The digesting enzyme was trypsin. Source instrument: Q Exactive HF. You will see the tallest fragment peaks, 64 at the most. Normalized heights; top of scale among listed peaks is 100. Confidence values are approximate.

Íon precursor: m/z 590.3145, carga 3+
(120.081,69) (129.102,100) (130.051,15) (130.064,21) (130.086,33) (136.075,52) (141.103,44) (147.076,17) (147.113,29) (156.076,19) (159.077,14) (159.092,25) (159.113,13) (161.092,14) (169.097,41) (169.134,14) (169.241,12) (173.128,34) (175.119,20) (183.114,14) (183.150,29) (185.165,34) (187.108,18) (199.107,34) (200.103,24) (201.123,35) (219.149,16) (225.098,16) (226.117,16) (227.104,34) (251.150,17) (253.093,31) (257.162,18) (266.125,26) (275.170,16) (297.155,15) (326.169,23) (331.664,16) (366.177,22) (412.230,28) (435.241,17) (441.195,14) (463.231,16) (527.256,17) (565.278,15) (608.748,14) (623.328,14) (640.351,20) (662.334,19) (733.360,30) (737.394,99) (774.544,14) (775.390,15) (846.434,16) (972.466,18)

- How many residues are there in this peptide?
  16 residues in total.

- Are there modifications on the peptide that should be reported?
  No, there is none to report.

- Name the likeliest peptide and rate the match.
  APAQLHDISVPLDHQK [secure, 99%]

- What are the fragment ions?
  129.102 y1-H2O, 130.086 y1-NH3, 141.103 a2, 147.113 y1, 169.097 b2, 257.162 y2-H2O, 275.170 y2, 297.155 PAQ internal, 326.169 PLD internal, 366.177 LHD internal, 412.230 y3, 463.231 PLDH internal, 527.256 y4, 640.351 y5, 733.360 b7, 737.394 y6

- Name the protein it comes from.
  Iron transport multicopper oxidase FET3 (ALT_3334, A0AAN4PGQ3, Aspergillus lentulus), residues 477 to 492; the same sequence is also encoded elsewhere (other genes: 2).

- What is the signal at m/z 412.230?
  m/z 412.230 is labelled y3, which refers to the last 3 residues (HQK), charge 1+.